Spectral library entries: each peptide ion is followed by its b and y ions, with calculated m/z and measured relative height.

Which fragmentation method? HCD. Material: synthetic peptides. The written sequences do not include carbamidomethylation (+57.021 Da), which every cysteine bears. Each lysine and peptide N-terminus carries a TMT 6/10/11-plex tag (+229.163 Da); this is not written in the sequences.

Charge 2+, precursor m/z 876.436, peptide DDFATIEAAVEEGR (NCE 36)
175.119,56 y1; 232.140,60 y2; 345.197,36 b1; 361.183,38 y3; 460.224,100 b2; 490.226,10 y4; 589.294,7 y5; 607.292,21 b3;
660.331,15 y6; 678.330,36 b4; 731.368,36 y7; 779.377,38 b5; 860.411,19 y8; 892.461,19 b6; 973.495,16 y9; 1021.504,26 b7;
1074.543,23 y10; 1092.541,17 b8; 1145.580,16 y11; 1163.578,16 b9; 1292.648,31 y12; 1407.675,8 y13

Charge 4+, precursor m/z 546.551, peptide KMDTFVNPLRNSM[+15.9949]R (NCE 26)
175.119,20 y1; 294.218,12 b1++; 359.738,8 b2++; 417.251,100 b3++; 445.237,4 y7++; 467.775,12 b4++; 523.229,8 y4; 541.309,40 b5++;
554.325,12 b10+++; 590.844,32 b6++; 592.339,8 b11+++; 621.350,8 b12+++; 647.865,52 b7++; 670.362,32 b13+++; 675.851,48 y11++; 733.364,4 y12++;
798.885,4 y13++

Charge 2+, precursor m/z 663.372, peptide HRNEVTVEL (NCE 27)
132.102,1 y1; 261.145,5 y2; 360.213,2 y3; 367.229,2 b1; 383.712,6 b4++; 433.246,10 b5++; 461.261,1 y4; 483.770,18 b6++;
523.330,1 b2; 533.304,42 b7++; 597.825,100 b8++; 766.416,1 b4; 865.484,3 b5; 966.532,2 b6; 1065.600,4 b7

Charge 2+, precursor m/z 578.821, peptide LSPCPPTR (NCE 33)
175.119,67 y1; 276.167,2 y2; 343.254,96 b1; 364.181,2 y6++; 373.219,5 y3; 407.697,1 y7++; 430.286,79 b2; 470.272,30 y4;
527.339,2 b3; 630.303,4 y5; 687.370,100 b4; 727.356,54 y6; 814.388,63 y7; 982.523,15 b7

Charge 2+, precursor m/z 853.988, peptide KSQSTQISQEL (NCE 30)
132.102,3 y1; 261.145,4 y2; 389.203,4 y3; 476.235,4 y4; 495.803,6 b5++; 559.832,71 b6++; 587.428,7 b1; 589.319,2 y5;
616.374,72 b7++; 659.890,46 b8++; 674.460,2 b2; 723.919,51 b9++; 788.441,100 b10++; 802.519,5 b3; 889.551,4 b4; 990.598,5 b5;
1118.657,17 b6; 1231.741,16 b7; 1318.773,8 b8; 1446.832,2 b9

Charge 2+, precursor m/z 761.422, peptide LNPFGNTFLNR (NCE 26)
175.119,27 y1; 289.162,4 y2; 343.254,76 b1; 402.246,4 y3; 457.297,100 b2; 533.277,3 y9++; 549.314,4 y4; 554.350,4 b3;
590.299,5 y10++; 650.362,5 y5; 701.418,10 b4; 758.440,5 b5; 764.405,3 y6; 821.426,12 y7; 872.483,11 b6; 968.495,7 y8;
973.530,13 b7; 1065.548,79 y9; 1120.599,15 b8; 1179.591,64 y10; 1233.683,13 b9; 1347.726,19 b10